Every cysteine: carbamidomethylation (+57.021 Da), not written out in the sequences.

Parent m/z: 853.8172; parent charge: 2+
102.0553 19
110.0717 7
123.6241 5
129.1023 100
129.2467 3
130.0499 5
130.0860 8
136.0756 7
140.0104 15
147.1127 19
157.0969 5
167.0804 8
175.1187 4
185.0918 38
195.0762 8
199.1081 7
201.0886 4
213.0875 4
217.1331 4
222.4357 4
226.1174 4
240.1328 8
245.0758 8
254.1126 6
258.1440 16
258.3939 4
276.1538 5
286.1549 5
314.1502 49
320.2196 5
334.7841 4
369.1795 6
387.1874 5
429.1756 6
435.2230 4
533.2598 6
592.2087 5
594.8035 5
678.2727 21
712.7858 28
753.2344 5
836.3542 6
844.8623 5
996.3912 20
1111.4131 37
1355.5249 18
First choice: SPS[Phospho]PFDCSTDQEEK
Confidence: 0.98
Alternative assignments: none close
Mods: phosphorylation on S3
Molecular formula: C66H100N17O32PS
Cleavages seen: 8 of 13
Protein match: Chromodomain-helicase-DNA-binding protein 6 (CHD6, Q8TD26)
Precursor neutral mass: 1705.620 Da
Residues whose order the peaks leave open: S1-P2, P4-F5, S8-D10, Q11-E12
Interpreted peaks:
  129.1023 y1-H2O
  185.0918 b2
  1111.4131 y9
  712.7858 y12-H3PO4++
  678.2727 y11++
  996.3912 y8
  147.1127 y1
  102.0553 immonium E
  1355.5249 y11
  258.1440 y2-H2O
  167.0804 b2-H2O
  130.0860 y1-NH3
  254.1126 b3-H3PO4
  836.3542 y7
  533.2598 y4
  157.0969 a2
  276.1538 y2
  387.1874 y3-H2O

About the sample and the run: Material from Homo sapiens was analysed. Conditions of this sample: health: multiple myeloma; strain: AMO-1; extract: phosphopeptide enrichment (Fe3+-IMAC). The proteins were cleaved with trypsin. Tandem mass spectra were obtained on Q Exactive Plus by means of HCD fragmentation.